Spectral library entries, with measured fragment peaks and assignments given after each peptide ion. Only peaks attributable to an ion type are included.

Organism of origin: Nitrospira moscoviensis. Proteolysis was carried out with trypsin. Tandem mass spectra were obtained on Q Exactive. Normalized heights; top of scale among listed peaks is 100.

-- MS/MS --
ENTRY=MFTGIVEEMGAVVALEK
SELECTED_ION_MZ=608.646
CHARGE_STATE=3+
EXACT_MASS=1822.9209
(786.470 100.0) [y8]
(559.342 77.1) [y5]
(460.274 75.3) [y4]
(251.120 53.2) [a2]
(658.411 42.5) [y6]
(129.102 39.8) [y1-H2O]
(389.237 36.5) [y3]
(276.154 35.2) [y2]
(147.112 34.5) [y1]
(270.180 28.5) [internal-GIV]
(550.266 28.5) [b5]
(258.144 28.2) [y2-H2O]
(228.133 27.1) [internal-GAV]
(729.449 24.1) [y7]
(259.091 22.0) [internal-EE]
(522.273 21.8) [a5]
(272.158 21.7) [internal-TGI]
(171.112 21.4) [internal-GI]
(327.202 19.3) [internal-GAVV]
(143.117 18.8) [internal-GI-CO]
(185.128 17.5) [internal-AL]
(241.080 17.1) [internal-EE-H2O]
(279.115 16.7) [b2]
(130.086 16.6) [y1-NH3]
(229.116 16.5) [internal-VE]
(157.132 16.1) [internal-AL-CO]
(201.122 14.4) [internal-VE-CO]
(437.184 14.3) [b4]
(199.143 14.2) [internal-VV]
(649.337 13.1) [b6]
(631.326 13.1) [b6-H2O]
(371.229 12.5) [y3-H2O]
P(correct): 99%

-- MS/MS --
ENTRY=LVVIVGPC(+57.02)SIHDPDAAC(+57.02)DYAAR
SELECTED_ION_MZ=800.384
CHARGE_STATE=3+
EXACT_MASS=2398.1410
(213.159 100.0) [b2]
(1109.461 89.9) [y10]
(185.164 76.9) [a2]
(312.226 68.5) [b3]
(938.385 28.5) [y17^2]
(480.254 25.6) [y4]
(1361.550 24.4) [y12]
(897.382 21.9) [y8]
(1224.486 21.2) [y11]
(987.920 18.6) [y18^2]
(425.310 15.4) [b4]
(175.118 11.2) [y1]
(909.868 11.0) [y16^2]
(253.092 8.1) [internal-HD]
(397.315 7.9) [a4]
(710.289 7.9) [internal-PC(+57.02)SIHD]
(315.111 7.5) [internal-GPC(+57.02)]
(681.279 6.9) [y12^2]
(345.121 6.1) [internal-PC(+57.02)S]
(826.354 5.7) [y7]
(258.090 5.7) [internal-PC(+57.02)]
(270.180 5.6) [internal-IVG]
(755.313 5.4) [y6]
P(correct): 99%

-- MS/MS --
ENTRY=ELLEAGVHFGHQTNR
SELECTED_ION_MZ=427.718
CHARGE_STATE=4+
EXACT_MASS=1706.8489
(215.138 100.0) [a2]
(498.738 59.6) [y8^2]
(859.412 54.9) [y7]
(712.345 54.4) [y6]
(518.265 40.3) [y4]
(390.207 34.2) [y3]
(175.118 26.0) [y1]
(612.806 25.8) [y11^2+i]
(120.080 24.6) [immonium F]
(243.131 24.1) [b2]
(612.304 22.5) [y11^2]
(430.213 20.5) [y7^2]
(576.785 18.5) [y10^2]
(332.830 18.5) [y8^3]
(655.319 17.9) [y5]
(328.165 15.5) [y5^2]
P(correct): 99%